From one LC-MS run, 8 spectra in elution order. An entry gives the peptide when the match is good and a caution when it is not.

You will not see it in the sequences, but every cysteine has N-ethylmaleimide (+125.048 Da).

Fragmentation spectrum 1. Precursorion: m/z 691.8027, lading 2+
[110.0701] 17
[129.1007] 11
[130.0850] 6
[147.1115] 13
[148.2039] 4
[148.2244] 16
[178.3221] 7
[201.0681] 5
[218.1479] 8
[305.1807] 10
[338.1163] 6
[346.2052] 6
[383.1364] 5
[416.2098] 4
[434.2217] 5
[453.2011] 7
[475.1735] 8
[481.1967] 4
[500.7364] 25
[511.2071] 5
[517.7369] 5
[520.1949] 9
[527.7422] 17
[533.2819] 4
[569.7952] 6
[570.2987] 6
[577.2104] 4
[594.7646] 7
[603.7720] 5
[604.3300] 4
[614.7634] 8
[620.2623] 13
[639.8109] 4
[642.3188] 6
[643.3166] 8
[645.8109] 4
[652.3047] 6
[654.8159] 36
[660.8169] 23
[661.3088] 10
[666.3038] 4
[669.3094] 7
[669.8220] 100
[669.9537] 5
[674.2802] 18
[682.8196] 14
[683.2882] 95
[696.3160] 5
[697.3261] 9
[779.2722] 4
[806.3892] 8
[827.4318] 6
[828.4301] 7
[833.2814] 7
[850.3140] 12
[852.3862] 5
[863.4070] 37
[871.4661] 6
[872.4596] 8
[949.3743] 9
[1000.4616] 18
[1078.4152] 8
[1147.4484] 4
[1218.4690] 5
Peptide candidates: unknown

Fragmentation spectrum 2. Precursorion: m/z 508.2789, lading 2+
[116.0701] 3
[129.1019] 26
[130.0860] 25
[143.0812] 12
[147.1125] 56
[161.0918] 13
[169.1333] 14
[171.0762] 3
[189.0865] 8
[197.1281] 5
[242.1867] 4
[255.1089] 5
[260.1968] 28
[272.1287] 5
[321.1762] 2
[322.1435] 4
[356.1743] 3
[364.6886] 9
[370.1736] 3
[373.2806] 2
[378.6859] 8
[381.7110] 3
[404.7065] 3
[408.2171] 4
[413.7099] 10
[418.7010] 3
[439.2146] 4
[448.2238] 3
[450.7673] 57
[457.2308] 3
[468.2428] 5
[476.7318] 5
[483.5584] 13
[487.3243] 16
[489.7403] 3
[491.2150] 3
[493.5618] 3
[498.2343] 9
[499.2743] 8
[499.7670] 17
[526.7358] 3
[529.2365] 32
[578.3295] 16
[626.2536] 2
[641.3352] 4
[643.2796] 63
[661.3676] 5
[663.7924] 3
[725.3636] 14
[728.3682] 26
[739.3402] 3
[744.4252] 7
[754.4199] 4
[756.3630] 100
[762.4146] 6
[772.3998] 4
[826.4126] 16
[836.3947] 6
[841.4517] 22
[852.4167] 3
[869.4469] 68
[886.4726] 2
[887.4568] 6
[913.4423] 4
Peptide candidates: {"DRAADNLLK": 0.95}
Precursor error: -2.5 ppm
Order not shown by the fragments: A3-D5
Ions assigned:
[116.0701] 3 ?
[129.1019] 26 y1-H2O
[130.0860] 25 y1-NH3
[143.0812] 12 int AA
[147.1125] 56 y1
[161.0918] 13 ?
[169.1333] 14 ?
[171.0762] 3 ?
[189.0865] 8 ?
[197.1281] 5 ?
[242.1867] 4 y2-H2O
[255.1089] 5 b2-NH3
[260.1968] 28 y2
[272.1287] 5 ?
[321.1762] 2 ?
[322.1435] 4 b6^2
[356.1743] 3 ?
[364.6886] 9 ?
[370.1736] 3 b7-NH3^2
[373.2806] 2 y3
[378.6859] 8 b7^2
[381.7110] 3 ?
[404.7065] 3 ?
[408.2171] 4 ?
[413.7099] 10 ?
[418.7010] 3 ?
[439.2146] 4 ?
[448.2238] 3 ?
[450.7673] 57 y8^2
[457.2308] 3 ?
[468.2428] 5 ?
[476.7318] 5 ?
[483.5584] 13 ?
[487.3243] 16 y4
[489.7403] 3 ?
[491.2150] 3 ?
[493.5618] 3 ?
[498.2343] 9 ?
[499.2743] 8 p-H2O^2
[499.7670] 17 p-NH3^2
[526.7358] 3 ?
[529.2365] 32 b5
[578.3295] 16 ?
[626.2536] 2 b6-NH3
[641.3352] 4 ?
[643.2796] 63 b6
[661.3676] 5 ?
[663.7924] 3 ?
[725.3636] 14 ?
[728.3682] 26 a7
[739.3402] 3 b7-NH3
[744.4252] 7 y7
[754.4199] 4 ?
[756.3630] 100 b7
[762.4146] 6 ?
[772.3998] 4 ?
[826.4126] 16 ?
[836.3947] 6 ?
[841.4517] 22 a8
[852.4167] 3 b8-NH3
[869.4469] 68 b8
[886.4726] 2 ?
[887.4568] 6 ?
[913.4423] 4 ?

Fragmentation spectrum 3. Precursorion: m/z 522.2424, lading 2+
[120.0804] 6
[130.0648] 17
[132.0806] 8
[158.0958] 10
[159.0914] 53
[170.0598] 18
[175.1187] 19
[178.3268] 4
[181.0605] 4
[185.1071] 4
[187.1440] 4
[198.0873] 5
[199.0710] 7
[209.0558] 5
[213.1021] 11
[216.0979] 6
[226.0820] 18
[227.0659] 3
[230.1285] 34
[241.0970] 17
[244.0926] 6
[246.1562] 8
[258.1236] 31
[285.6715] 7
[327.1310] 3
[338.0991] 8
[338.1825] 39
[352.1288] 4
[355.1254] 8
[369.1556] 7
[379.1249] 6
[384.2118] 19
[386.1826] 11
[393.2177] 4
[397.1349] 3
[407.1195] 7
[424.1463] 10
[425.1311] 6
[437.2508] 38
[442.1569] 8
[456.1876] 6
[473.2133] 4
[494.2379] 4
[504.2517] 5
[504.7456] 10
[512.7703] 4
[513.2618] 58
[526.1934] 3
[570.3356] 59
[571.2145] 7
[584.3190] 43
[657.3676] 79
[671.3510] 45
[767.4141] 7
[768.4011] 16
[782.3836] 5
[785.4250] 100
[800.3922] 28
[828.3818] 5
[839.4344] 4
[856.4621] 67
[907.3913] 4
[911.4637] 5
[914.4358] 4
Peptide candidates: {"ENESFVYR": 0.99}
Precursor error: -1.7 ppm
Order not shown by the fragments: none
Ions assigned:
[120.0804] 6 F immonium
[130.0648] 17 ?
[132.0806] 8 ?
[158.0958] 10 ?
[159.0914] 53 ?
[170.0598] 18 ?
[175.1187] 19 y1
[178.3268] 4 ?
[181.0605] 4 ?
[185.1071] 4 ?
[187.1440] 4 ?
[198.0873] 5 ?
[199.0710] 7 ?
[209.0558] 5 ?
[213.1021] 11 ?
[216.0979] 6 a2
[226.0820] 18 b2-H2O
[227.0659] 3 b2-NH3
[230.1285] 34 ?
[241.0970] 17 ?
[244.0926] 6 b2
[246.1562] 8 ?
[258.1236] 31 ?
[285.6715] 7 ?
[327.1310] 3 ?
[338.0991] 8 ?
[338.1825] 39 y2
[352.1288] 4 ?
[355.1254] 8 b3-H2O
[369.1556] 7 ?
[379.1249] 6 ?
[384.2118] 19 ?
[386.1826] 11 ?
[393.2177] 4 ?
[397.1349] 3 ?
[407.1195] 7 ?
[424.1463] 10 ?
[425.1311] 6 ?
[437.2508] 38 y3
[442.1569] 8 b4-H2O
[456.1876] 6 ?
[473.2133] 4 ?
[494.2379] 4 ?
[504.2517] 5 ?
[504.7456] 10 ?
[512.7703] 4 ?
[513.2618] 58 ?
[526.1934] 3 ?
[570.3356] 59 ?
[571.2145] 7 ?
[584.3190] 43 y4
[657.3676] 79 ?
[671.3510] 45 y5
[767.4141] 7 ?
[768.4011] 16 ?
[782.3836] 5 y6-H2O
[785.4250] 100 ?
[800.3922] 28 y6
[828.3818] 5 ?
[839.4344] 4 ?
[856.4621] 67 ?
[907.3913] 4 ?
[911.4637] 5 ?
[914.4358] 4 y7
Probably mixed in: WAQSPNLAR (2+, m/z 521.77): y2 246.1562, b2 258.1236, b3 386.1826, b4 473.2133, y5 570.3356, y6 657.3676, y7 785.4250, y8 856.4621

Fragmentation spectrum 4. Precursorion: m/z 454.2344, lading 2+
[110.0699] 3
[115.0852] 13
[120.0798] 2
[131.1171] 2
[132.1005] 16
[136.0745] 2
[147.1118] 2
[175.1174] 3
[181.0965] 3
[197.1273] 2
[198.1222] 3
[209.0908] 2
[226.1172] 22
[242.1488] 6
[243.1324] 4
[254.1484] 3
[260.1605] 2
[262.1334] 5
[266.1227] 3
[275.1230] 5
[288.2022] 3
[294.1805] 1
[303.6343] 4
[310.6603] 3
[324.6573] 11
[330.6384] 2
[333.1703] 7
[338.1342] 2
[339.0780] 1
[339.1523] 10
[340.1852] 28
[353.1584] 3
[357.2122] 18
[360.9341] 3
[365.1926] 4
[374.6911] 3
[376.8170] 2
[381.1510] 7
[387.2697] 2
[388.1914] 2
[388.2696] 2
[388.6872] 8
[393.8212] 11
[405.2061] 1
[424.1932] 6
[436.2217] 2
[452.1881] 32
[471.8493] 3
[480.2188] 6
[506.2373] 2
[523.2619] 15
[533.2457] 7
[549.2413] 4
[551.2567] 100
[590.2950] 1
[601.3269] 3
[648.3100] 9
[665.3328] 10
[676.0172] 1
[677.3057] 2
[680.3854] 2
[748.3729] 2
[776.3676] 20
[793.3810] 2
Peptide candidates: {"ADGHAVPQI": 0.85}
Precursor error: -1.9 ppm
Order not shown by the fragments: A1-H4
Ions assigned:
[110.0699] 3 H immonium
[115.0852] 13 ?
[120.0798] 2 ?
[131.1171] 2 ?
[132.1005] 16 y1
[136.0745] 2 ?
[147.1118] 2 ?
[175.1174] 3 ?
[181.0965] 3 ?
[197.1273] 2 int VP
[198.1222] 3 int PQ-CO
[209.0908] 2 ?
[226.1172] 22 int PQ
[242.1488] 6 y2-H2O
[243.1324] 4 y2-NH3
[254.1484] 3 ?
[260.1605] 2 y2
[262.1334] 5 ?
[266.1227] 3 int GHA
[275.1230] 5 ?
[288.2022] 3 ?
[294.1805] 1 ?
[303.6343] 4 ?
[310.6603] 3 ?
[324.6573] 11 b7^2
[330.6384] 2 ?
[333.1703] 7 ?
[338.1342] 2 ?
[339.0780] 1 ?
[339.1523] 10 ?
[340.1852] 28 y3-NH3
[353.1584] 3 a4
[357.2122] 18 y3
[360.9341] 3 ?
[365.1926] 4 int GHAV
[374.6911] 3 ?
[376.8170] 2 ?
[381.1510] 7 b4
[387.2697] 2 ?
[388.1914] 2 ?
[388.2696] 2 ?
[388.6872] 8 b8^2
[393.8212] 11 ?
[405.2061] 1 ?
[424.1932] 6 a5
[436.2217] 2 ?
[452.1881] 32 b5
[471.8493] 3 ?
[480.2188] 6 ?
[506.2373] 2 ?
[523.2619] 15 a6
[533.2457] 7 b6-H2O
[549.2413] 4 ?
[551.2567] 100 b6
[590.2950] 1 ?
[601.3269] 3 ?
[648.3100] 9 b7
[665.3328] 10 ?
[676.0172] 1 ?
[677.3057] 2 ?
[680.3854] 2 ?
[748.3729] 2 a8
[776.3676] 20 b8
[793.3810] 2 ?

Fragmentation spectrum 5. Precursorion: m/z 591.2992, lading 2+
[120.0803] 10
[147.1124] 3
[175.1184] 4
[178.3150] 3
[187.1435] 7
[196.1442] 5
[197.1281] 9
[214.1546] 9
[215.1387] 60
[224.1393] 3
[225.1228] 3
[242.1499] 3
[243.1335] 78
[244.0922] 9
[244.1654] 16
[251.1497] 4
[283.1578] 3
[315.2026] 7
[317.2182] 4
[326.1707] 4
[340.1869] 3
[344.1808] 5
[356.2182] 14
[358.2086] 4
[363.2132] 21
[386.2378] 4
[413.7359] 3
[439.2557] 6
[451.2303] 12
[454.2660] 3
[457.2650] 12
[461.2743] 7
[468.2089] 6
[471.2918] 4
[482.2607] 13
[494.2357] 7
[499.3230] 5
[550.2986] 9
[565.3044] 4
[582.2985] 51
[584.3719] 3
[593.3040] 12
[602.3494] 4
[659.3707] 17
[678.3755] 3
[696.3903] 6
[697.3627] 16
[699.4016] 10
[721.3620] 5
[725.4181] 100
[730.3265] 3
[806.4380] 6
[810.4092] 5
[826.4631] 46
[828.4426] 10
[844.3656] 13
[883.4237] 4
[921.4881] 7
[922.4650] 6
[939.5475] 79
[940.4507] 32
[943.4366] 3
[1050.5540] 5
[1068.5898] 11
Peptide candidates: {"QLGGEFVFER": 0.90}
Precursor error: -3.2 ppm
Order not shown by the fragments: Q1-L2, G4-E5, F8-E9
Ions assigned:
[120.0803] 10 F immonium
[147.1124] 3 ?
[175.1184] 4 y1
[178.3150] 3 ?
[187.1435] 7 ?
[196.1442] 5 ?
[197.1281] 9 ?
[214.1546] 9 a2
[215.1387] 60 ?
[224.1393] 3 b2-H2O
[225.1228] 3 b2-NH3
[242.1499] 3 b2
[243.1335] 78 ?
[244.0922] 9 ?
[244.1654] 16 ?
[251.1497] 4 ?
[283.1578] 3 ?
[315.2026] 7 ?
[317.2182] 4 ?
[326.1707] 4 ?
[340.1869] 3 y5-H2O^2
[344.1808] 5 ?
[356.2182] 14 ?
[358.2086] 4 ?
[363.2132] 21 ?
[386.2378] 4 ?
[413.7359] 3 ?
[439.2557] 6 ?
[451.2303] 12 y3
[454.2660] 3 ?
[457.2650] 12 ?
[461.2743] 7 ?
[468.2089] 6 b5-NH3
[471.2918] 4 ?
[482.2607] 13 ?
[494.2357] 7 ?
[499.3230] 5 ?
[550.2986] 9 y4
[565.3044] 4 ?
[582.2985] 51 p-H2O^2
[584.3719] 3 ?
[593.3040] 12 ?
[602.3494] 4 ?
[659.3707] 17 ?
[678.3755] 3 ?
[696.3903] 6 ?
[697.3627] 16 y5
[699.4016] 10 ?
[721.3620] 5 ?
[725.4181] 100 ?
[730.3265] 3 ?
[806.4380] 6 ?
[810.4092] 5 ?
[826.4631] 46 ?
[828.4426] 10 ?
[844.3656] 13 ?
[883.4237] 4 y7
[921.4881] 7 ?
[922.4650] 6 ?
[939.5475] 79 ?
[940.4507] 32 y8
[943.4366] 3 ?
[1050.5540] 5 ?
[1068.5898] 11 ?
Probably mixed in: LELTPELAAPK (2+, m/z 591.34): y1 147.1124, b2 243.1335, y2 244.1654, y3 315.2026, b3 356.2182, y4 386.2378, b4 457.2650, y5 499.3230, y7 725.4181, y8 826.4631, y9 939.5475, y10 1068.5898

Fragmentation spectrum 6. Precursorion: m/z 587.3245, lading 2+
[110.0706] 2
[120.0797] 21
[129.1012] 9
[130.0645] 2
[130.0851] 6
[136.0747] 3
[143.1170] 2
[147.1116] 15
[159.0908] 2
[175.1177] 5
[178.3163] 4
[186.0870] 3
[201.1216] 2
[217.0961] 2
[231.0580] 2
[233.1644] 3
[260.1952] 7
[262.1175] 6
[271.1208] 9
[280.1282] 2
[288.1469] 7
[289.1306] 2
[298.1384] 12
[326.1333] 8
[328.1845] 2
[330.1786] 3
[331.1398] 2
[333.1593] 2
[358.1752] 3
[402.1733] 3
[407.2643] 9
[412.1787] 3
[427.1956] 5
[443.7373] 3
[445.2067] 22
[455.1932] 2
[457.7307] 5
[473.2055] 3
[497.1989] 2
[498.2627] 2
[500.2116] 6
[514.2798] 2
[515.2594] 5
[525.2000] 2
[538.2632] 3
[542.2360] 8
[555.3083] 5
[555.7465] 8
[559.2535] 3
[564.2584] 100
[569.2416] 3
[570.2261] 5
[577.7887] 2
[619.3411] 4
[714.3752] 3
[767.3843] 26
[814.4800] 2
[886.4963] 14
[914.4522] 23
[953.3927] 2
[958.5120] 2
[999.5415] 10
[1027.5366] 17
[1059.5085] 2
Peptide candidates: {"MRPGLPDFLK": 0.75}
Ions assigned:
[110.0706] 2 ?
[120.0797] 21 F immonium
[129.1012] 9 y1-H2O
[130.0645] 2 ?
[130.0851] 6 y1-NH3
[136.0747] 3 ?
[143.1170] 2 ?
[147.1116] 15 y1
[159.0908] 2 ?
[175.1177] 5 ?
[178.3163] 4 ?
[186.0870] 3 ?
[201.1216] 2 ?
[217.0961] 2 ?
[231.0580] 2 ?
[233.1644] 3 ?
[260.1952] 7 y2
[262.1175] 6 ?
[271.1208] 9 b2-NH3
[280.1282] 2 ?
[288.1469] 7 b2
[289.1306] 2 ?
[298.1384] 12 ?
[326.1333] 8 ?
[328.1845] 2 ?
[330.1786] 3 ?
[331.1398] 2 ?
[333.1593] 2 ?
[358.1752] 3 ?
[402.1733] 3 ?
[407.2643] 9 y3
[412.1787] 3 ?
[427.1956] 5 ?
[443.7373] 3 ?
[445.2067] 22 ?
[455.1932] 2 ?
[457.7307] 5 b8^2
[473.2055] 3 ?
[497.1989] 2 ?
[498.2627] 2 ?
[500.2116] 6 ?
[514.2798] 2 b9^2
[515.2594] 5 ?
[525.2000] 2 ?
[538.2632] 3 ?
[542.2360] 8 ?
[555.3083] 5 b5
[555.7465] 8 ?
[559.2535] 3 ?
[564.2584] 100 ?
[569.2416] 3 ?
[570.2261] 5 ?
[577.7887] 2 ?
[619.3411] 4 y5
[714.3752] 3 ?
[767.3843] 26 b7
[814.4800] 2 ?
[886.4963] 14 y8
[914.4522] 23 b8
[953.3927] 2 ?
[958.5120] 2 ?
[999.5415] 10 a9
[1027.5366] 17 b9
[1059.5085] 2 ?

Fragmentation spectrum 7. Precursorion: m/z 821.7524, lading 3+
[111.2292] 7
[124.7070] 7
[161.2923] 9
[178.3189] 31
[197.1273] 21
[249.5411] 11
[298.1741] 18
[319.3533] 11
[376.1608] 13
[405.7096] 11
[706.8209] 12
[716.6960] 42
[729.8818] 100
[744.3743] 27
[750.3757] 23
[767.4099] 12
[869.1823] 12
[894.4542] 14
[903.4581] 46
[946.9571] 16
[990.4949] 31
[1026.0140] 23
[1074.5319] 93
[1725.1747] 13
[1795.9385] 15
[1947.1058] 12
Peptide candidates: unassigned

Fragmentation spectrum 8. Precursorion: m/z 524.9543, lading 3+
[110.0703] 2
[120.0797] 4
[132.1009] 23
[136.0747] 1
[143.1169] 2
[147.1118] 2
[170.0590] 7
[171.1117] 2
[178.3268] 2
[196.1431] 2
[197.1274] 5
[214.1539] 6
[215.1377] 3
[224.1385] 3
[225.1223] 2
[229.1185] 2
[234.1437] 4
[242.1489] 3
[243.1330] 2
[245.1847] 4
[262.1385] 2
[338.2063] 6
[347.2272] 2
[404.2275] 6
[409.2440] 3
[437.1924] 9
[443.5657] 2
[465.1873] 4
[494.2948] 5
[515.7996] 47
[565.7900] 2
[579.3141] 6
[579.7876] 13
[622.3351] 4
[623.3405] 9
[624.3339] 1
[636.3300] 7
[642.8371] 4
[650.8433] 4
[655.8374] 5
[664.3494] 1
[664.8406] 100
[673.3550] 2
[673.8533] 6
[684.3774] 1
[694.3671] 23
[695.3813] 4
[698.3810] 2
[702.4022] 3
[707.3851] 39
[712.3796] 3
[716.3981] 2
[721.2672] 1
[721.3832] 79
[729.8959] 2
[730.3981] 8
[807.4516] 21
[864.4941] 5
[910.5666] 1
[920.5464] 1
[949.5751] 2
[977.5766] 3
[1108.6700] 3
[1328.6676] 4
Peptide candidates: unassigned

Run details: Species listed for the study: Yarrowia lipolytica and Rhodotorula toruloides. Sample details: strain: IFO0880; material: cells; method: label-free data-dependent acquisition, Orbitrap Fusion Lumos. The proteins underwent trypsin digestion. The fragments were produced by HCD.